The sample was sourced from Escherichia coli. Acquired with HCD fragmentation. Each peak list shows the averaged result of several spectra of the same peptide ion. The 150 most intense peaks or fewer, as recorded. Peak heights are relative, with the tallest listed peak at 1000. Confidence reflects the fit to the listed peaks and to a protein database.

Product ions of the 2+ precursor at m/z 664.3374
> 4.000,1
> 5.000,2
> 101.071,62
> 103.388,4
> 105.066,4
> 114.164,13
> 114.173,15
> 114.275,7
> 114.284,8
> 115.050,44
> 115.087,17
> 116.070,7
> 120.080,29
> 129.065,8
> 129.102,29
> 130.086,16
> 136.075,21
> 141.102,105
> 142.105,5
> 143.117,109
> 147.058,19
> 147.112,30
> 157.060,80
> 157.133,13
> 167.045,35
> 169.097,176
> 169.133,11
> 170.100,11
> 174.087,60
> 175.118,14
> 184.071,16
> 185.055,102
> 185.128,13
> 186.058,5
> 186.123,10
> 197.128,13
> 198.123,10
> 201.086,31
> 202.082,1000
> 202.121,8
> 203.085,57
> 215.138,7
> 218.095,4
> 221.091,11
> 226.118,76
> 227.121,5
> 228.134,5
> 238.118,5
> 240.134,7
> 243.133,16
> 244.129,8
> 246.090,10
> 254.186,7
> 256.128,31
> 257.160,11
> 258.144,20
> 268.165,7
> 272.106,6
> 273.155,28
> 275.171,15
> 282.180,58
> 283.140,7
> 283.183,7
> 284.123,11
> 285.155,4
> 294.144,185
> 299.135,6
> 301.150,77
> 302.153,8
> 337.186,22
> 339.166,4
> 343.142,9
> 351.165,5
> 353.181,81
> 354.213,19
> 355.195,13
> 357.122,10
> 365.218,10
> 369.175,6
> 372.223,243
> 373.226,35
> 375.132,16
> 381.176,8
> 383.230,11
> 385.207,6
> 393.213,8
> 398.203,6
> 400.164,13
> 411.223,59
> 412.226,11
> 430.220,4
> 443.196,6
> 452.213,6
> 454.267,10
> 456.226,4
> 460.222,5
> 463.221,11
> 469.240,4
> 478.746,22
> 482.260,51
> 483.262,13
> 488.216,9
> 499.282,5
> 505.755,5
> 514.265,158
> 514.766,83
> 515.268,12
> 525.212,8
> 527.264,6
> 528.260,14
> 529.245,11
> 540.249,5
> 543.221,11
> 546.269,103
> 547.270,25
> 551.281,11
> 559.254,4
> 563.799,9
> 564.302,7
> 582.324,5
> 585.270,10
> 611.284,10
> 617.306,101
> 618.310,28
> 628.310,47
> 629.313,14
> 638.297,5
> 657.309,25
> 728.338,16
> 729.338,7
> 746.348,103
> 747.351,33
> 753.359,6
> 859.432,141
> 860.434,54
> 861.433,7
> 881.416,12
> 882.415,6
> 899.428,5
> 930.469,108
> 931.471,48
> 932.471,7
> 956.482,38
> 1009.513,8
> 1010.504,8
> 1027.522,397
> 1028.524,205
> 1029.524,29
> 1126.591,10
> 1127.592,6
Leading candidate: SNVPALEAC(+71.04)PQK
Probability correct: 99%
Intensity explained: 79%
From protein: Small ribosomal subunit protein uS12 (rpsL, P0A7S3)
Residues: 19-30
Species: Escherichia coli
Residues whose order the peaks leave open: S1-N2
Ion assignments: 101.07 is imm. Q; 129.10 is y1-H2O; 130.09 is y1-NH3; 141.10 is internal PA-CO; 142.11 is internal PA-CO 13C; 147.11 is y1; 157.13 is internal AL-CO; 169.10 is internal PA; 169.13 is internal VP-CO; 170.10 is internal PA 13C; 174.09 is a2; 184.07 is b2-H2O; 185.06 is b2-NH3; 185.13 is internal AL; 186.06 is b2-NH3 13C; 197.13 is internal VP; 198.12 is internal PQ-CO; 201.09 is internal EA; 202.08 is b2; 203.09 is b2 13C; 215.14 is internal LE-CO; 218.10 is internal AC(+71.04)-CO; 226.12 is internal PQ; 227.12 is internal PQ 13C; 243.13 is internal LE; 246.09 is internal AC(+71.04); 257.16 is y2-H2O; 258.14 is y2-NH3; 268.17 is internal VPA; 272.11 is internal C(+71.04)P; 273.16 is a3; 275.17 is y2; 282.18 is internal PAL; 283.14 is b3-H2O; 283.18 is internal PAL 13C; 284.12 is b3-NH3; 301.15 is b3; 302.15 is b3 13C; 343.14 is internal AC(+71.04)P; 354.21 is y3-H2O; 355.20 is y3-NH3; 357.12 is internal EAC(+71.04)-H2O; 372.22 is y3; 373.23 is y3 13C; 375.13 is internal EAC(+71.04); 381.18 is b4-NH3; 385.21 is internal ALEA; 398.20 is b4; 400.16 is internal C(+71.04)PQ; 411.22 is internal PALE; 412.23 is internal PALE 13C; 430.22 is y7^2; 452.21 is b5-NH3; 469.24 is b5; 482.26 is internal PALEA; 483.26 is internal PALEA 13C; 488.22 is internal LEAC(+71.04); 505.76 is y9-NH3^2; 514.27 is y9^2; 514.77 is y9^2 13C; 515.27 is y9^2 13C2; 528.26 is y4-H2O; 529.25 is y4-NH3; 546.27 is y4; 547.27 is y4 13C; 563.80 is y10^2; 564.30 is y10^2 13C; 582.32 is b6; 617.31 is y5; 618.31 is y5 13C; 728.34 is y6-H2O; 729.34 is y6-H2O 13C; 746.35 is y6; 747.35 is y6 13C; 859.43 is y7; 860.43 is y7 13C; 861.43 is y7 13C2; 930.47 is y8; 931.47 is y8 13C; 932.47 is y8 13C2; 1009.51 is y9-H2O; 1010.50 is y9-NH3; 1027.52 is y9; 1028.52 is y9 13C; 1029.52 is y9 13C2; 1126.59 is y10; 1127.59 is y10 13C